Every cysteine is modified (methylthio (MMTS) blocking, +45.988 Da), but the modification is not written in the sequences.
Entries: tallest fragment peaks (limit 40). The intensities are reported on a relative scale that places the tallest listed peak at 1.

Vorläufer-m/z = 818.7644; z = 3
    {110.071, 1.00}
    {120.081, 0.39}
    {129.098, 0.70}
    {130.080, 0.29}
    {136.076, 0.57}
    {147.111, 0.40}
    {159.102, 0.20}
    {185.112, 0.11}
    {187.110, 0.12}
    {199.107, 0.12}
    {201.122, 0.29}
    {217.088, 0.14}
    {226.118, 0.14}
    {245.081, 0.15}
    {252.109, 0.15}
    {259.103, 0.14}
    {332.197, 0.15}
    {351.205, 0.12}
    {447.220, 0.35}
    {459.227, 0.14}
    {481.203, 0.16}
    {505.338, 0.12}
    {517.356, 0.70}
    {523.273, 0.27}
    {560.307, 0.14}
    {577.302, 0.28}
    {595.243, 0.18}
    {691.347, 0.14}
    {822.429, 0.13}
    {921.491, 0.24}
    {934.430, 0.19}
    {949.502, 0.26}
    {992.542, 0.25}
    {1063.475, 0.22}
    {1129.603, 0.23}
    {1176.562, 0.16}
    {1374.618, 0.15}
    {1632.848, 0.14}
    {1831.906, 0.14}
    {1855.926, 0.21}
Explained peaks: [(147.111, "y1 +K"), (822.429, "y7"), (921.491, "y8 +V"), (992.542, "y9 +A"), (1129.603, "y10 +H"), (1632.848, "b16"), (110.071, "imm H"), (136.076, "imm Y")]
Best match: GASDNKGPVLAW(ox)LHAVEAYQALK
Match confidence: 25%
Other candidates: GASDNKGP(ox)VLAWLHAVEAYQALK [5%]
Precursor neutral mass: 2453.271 Da

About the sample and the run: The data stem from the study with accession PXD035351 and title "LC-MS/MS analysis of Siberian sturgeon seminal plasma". Sample origin: Acipenser baerii. Seminal plasma by double centrifugation, 3 kDa concentration; TCEP reduction, MMTS alkylation, trypsin digestion, HLB desalting; Evosep One with C18 column, Orbitrap Exploris 480 DDA HCD, four MS1 ranges (350-600, 600-800, 800-1400, 350-1400 m/z). The sample: material: seminal plasma; treatment: LH-RH injection. Enzyme: trypsin. MS instrument: Orbitrap Exploris 480.